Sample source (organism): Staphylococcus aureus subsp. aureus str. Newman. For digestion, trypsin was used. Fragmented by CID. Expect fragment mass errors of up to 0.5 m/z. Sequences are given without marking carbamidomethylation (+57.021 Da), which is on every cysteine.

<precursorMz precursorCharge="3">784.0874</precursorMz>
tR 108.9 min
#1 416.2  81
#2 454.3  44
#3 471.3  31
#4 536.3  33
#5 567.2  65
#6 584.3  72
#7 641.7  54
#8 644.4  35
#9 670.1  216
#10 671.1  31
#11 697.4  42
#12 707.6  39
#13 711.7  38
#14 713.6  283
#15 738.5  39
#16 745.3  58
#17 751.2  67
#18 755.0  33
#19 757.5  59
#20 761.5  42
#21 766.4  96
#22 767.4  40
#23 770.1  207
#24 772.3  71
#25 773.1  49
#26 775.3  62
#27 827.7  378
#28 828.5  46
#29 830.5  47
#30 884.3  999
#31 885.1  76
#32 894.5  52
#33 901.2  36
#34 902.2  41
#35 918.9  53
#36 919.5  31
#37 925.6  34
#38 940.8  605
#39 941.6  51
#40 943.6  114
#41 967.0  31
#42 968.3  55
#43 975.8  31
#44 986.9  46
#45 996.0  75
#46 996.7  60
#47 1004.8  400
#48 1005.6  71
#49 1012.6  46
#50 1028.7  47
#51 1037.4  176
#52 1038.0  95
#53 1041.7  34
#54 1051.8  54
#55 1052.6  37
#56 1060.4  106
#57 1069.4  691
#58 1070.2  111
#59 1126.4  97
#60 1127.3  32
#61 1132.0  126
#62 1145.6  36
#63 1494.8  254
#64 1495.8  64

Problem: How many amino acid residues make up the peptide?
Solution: Residue count: 22.

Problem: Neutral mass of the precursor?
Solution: Multiplying (m/z − 1.00728) by 3 gives a neutral mass of 2349.240 Da.

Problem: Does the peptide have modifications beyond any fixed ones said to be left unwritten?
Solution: No, none to report.

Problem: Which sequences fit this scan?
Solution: {"VNEQIIDISGPLKGEIEVPGDK": 0.99}

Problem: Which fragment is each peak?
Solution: 416.2 y4, 471.3 b4, 536.3 y10²⁺, 567.2 b5-NH3, 641.7 y12²⁺, 644.4 y6, 670.1 y13²⁺, 697.4 b6, 713.6 y14²⁺, 757.5 y7, 770.1 y15²⁺, 827.7 y16²⁺, 884.3 y17²⁺, 940.8 y18²⁺, 943.6 y9, 968.3 b18²⁺, 1004.8 y19²⁺, 1012.6 b9, 1060.4 y20-H2O²⁺ or y20-NH3²⁺, 1069.4 y20²⁺ or b10, 1126.4 y21²⁺

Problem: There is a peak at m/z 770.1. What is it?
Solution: That peak, m/z 770.1, is y15²⁺: the last 15 residues (ISGPLKGEIEVPGDK), charge 2+.